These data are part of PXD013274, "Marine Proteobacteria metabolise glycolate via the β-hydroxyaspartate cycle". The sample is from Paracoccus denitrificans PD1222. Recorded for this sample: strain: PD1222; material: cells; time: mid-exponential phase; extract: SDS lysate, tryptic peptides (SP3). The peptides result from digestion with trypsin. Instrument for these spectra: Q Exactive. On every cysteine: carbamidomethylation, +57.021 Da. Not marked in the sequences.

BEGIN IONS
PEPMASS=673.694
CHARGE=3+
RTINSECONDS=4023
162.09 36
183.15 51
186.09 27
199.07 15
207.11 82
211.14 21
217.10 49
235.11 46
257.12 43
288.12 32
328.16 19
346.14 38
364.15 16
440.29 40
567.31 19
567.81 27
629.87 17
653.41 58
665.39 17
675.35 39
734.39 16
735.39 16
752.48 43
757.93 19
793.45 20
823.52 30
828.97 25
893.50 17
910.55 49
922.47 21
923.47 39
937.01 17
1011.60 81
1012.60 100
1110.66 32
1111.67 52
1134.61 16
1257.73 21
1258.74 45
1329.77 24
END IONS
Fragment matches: 186.09 (int. AN) | 207.11 (a2+) | 217.10 (b2-H2O+) | 235.11 (b2+) | 257.12 (int. AAN) | 288.12 (int. SEA) | 328.16 (int. AANA) | 346.14 (b3-H2O+) | 364.15 (b3+) | 440.29 (y4+) | 653.41 (y6+) | 752.48 (y7+) | 823.52 (y8+) | 910.55 (y9+) | 1011.60 (y10+) | 1012.60 (y10+ iso1) | 1110.66 (y11+) | 1257.73 (y12+)
Sequence: FSEAANAAFVTSAVGRPPVK
Probability: 0.99
Modifications: none; Elemental formula: C91H143N25O27; Theoretical neutral mass: 2018.0585 Da; Explained intensity: 59%; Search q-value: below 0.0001; Protein's organism: Paracoccus denitrificans; Measured neutral mass: 2018.060 Da; Order taken from the database: F1-S2, A4-A8, G15-R16, P17-K20